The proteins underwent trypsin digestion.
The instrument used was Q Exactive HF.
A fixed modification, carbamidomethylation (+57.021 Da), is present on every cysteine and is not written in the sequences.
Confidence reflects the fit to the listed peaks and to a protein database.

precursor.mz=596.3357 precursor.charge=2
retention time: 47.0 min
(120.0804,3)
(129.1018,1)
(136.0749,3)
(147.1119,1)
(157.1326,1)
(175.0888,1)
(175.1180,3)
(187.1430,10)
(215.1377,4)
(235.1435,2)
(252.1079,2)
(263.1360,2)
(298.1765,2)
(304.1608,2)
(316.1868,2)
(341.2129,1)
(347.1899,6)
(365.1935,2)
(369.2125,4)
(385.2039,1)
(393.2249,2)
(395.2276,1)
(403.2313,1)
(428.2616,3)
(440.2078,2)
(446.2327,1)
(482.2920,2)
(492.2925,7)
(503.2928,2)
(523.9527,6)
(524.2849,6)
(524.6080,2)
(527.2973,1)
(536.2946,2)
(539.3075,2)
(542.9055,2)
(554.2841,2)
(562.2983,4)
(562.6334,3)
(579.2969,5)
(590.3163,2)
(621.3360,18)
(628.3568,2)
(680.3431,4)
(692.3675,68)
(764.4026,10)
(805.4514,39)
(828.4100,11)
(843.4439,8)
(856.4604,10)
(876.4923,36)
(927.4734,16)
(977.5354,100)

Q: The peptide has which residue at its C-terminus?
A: The residue is arginine (R).

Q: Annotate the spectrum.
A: {"175.1180": "y1+", "393.2249": "y3+", "492.2925": "y4+", "621.3360": "y5+", "692.3675": "y6+", "805.4514": "y7+", "403.2313": "y7++", "876.4923": "y8+", "977.5354": "y9+", "215.1377": "b2+", "316.1868": "b3+", "298.1765": "b3-H2O+", "369.2125": "b4-H2O+", "482.2920": "b5-H2O+", "187.1430": "a2+", "120.0804": "immonium F"}

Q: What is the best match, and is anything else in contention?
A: TLTALAEVFAR, confident, 99%

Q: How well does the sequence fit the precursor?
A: The theoretical m/z is 596.3402, which gives an error of -7.6 ppm.

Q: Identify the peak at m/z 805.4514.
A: The peak at m/z 805.4514 is the ion y7+, which here means the last 7 residues (LAEVFAR), charge 1+.